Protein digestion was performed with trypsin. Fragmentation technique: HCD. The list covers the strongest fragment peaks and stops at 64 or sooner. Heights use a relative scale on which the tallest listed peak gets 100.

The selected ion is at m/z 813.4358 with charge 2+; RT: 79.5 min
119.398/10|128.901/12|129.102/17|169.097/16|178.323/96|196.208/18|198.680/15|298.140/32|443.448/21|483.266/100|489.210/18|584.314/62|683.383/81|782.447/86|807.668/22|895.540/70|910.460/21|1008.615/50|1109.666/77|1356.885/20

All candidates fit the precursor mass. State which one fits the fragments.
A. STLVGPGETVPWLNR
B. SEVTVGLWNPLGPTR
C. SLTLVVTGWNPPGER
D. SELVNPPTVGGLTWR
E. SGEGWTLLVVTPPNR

E - SGEGWTLLVVTPPNR. Matching the b and y ions to the spectrum gives 0 for A, 0 for B, 0 for C, 0 for D and 7 for E.

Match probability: 0.99
Explained peaks:
* 483.266 = y4
* 584.314 = y5
* 683.383 = y6
* 782.447 = y7
* 895.540 = y8
* 1008.615 = y9
* 1109.666 = y10